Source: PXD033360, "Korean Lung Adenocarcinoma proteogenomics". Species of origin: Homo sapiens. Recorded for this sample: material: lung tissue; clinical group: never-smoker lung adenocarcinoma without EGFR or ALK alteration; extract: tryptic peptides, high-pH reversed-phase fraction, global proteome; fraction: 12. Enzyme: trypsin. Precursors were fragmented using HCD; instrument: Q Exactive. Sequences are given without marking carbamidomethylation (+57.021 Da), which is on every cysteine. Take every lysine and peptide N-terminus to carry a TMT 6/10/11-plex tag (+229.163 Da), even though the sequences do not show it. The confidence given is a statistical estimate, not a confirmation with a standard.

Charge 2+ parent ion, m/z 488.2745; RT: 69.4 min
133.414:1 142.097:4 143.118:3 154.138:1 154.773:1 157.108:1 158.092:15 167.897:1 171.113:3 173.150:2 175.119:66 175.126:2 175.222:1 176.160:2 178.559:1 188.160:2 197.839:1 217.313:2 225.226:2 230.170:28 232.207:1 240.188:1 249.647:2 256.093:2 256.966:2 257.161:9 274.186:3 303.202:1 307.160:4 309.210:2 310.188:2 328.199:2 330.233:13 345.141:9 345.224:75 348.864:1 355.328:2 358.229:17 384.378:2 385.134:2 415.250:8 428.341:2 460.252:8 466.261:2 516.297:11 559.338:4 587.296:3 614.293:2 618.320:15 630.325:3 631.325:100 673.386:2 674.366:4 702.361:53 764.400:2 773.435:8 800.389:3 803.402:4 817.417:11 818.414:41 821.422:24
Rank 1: QGTDAVR, 0.99
PTMs: only the fixed ones
Calculated monoisotopic mass: 974.5348 Da
Matched intensity: 74%
Bond coverage: 6 of 6
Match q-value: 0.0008
Protein match: Osteoclast-stimulating factor 1 (OSTF1, Q92882)
Species: Homo sapiens
Neutral mass: 974.534 Da
Stretches of unproven order: none
Assigned peaks:
133.414 1 n/a
142.097 4 n/a
143.118 3 internal AV-CO
154.138 1 n/a
154.773 1 n/a
157.108 1 y(1)-H2O
158.092 15 y(1)-NH3
167.897 1 n/a
171.113 3 internal AV
173.150 2 n/a
175.119 66 y(1)
175.126 2 n/a
175.222 1 n/a
176.160 2 n/a
178.559 1 n/a
188.160 2 n/a
197.839 1 n/a
217.313 2 n/a
225.226 2 n/a
230.170 28 intact tag
232.207 1 n/a
240.188 1 n/a
249.647 2 n/a
256.093 2 n/a
256.966 2 n/a
257.161 9 y(2)-NH3
274.186 3 y(2)
303.202 1 n/a
307.160 4 n/a
309.210 2 n/a
310.188 2 n/a
328.199 2 y(3)-NH3
330.233 13 a(1)
345.141 9 internal GTDA
345.224 75 y(3)
348.864 1 n/a
355.328 2 n/a
358.229 17 b(1)
384.378 2 n/a
385.134 2 n/a
415.250 8 b(2)
428.341 2 n/a
460.252 8 y(4)
466.261 2 n/a
516.297 11 b(3)
559.338 4 n/a
587.296 3 n/a
614.293 2 b(4)-NH3
618.320 15 y(6)
630.325 3 n/a
631.325 100 b(4)
673.386 2 n/a
674.366 4 a(5)
702.361 53 b(5)
764.400 2 n/a
773.435 8 n/a
800.389 3 n/a
803.402 4 n/a
817.417 11 n/a
818.414 41 n/a
821.422 24 n/a